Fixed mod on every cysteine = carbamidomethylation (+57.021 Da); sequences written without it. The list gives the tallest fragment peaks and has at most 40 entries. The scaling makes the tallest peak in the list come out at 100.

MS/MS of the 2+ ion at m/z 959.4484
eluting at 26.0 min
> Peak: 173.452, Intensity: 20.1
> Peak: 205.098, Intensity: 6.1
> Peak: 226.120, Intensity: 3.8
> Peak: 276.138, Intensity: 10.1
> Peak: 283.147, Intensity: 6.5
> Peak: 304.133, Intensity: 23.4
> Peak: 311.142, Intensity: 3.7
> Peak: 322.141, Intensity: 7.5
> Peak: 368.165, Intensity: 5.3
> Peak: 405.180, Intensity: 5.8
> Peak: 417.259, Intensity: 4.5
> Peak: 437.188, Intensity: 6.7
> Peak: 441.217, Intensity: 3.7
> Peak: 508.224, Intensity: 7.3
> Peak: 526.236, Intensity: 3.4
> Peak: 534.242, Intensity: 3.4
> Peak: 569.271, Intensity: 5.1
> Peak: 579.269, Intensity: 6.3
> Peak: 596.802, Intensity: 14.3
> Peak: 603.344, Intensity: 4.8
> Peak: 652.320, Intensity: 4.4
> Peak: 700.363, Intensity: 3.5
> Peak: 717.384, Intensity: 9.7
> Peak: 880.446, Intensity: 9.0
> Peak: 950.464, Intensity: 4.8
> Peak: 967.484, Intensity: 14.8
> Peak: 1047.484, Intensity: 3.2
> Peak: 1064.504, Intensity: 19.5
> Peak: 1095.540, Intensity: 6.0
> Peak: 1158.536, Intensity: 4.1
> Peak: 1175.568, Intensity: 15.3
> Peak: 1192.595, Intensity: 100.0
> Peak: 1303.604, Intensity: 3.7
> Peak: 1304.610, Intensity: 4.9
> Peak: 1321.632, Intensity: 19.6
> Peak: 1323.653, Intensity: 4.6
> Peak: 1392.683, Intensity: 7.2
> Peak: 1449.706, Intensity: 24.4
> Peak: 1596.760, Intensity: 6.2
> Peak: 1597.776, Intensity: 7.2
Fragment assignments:
y3	417.259
y4	603.344
y5	717.384
y6	880.446
y7	967.484
y8	1095.540
y9	1192.595
y9 2+	596.802
y10	1321.632
y11	1392.683
y12	1449.706
y13	1596.760
b3	322.141
b5	526.236
y5-NH3	700.363
y7-NH3	950.464
y9-NH3	1175.568
y10-H2O	1303.604
y10-NH3	1304.610
y10-H2O 2+	652.320
b3-H2O	304.133
b5-H2O	508.224
b6-H2O	579.269
internal FG	205.098
internal PQ	226.120
internal FGA	276.138
internal YF-CO	283.147
internal YF	311.142
internal YFG	368.165
internal FGAE	405.180
y13 M+1	1597.776
Peptide: ASYFGAEPQSYNWNRK
Match probability: 99%
Modified residues: none | Formula: C87H120N24O26 | Monoisotopic mass: 1916.8806 Da | Mass error: +0.9 ppm | Protein's organism: Fusobacterium nucleatum | Residues whose order the peaks leave open: A1-Y3, N14-K16

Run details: Species: Fusobacterium nucleatum subsp. nucleatum ATCC 23726. Conditions of this sample: strain: ATCC 23726. Protease: trypsin. For these measurements the instrument was Orbitrap Fusion and fragmentation was done by HCD.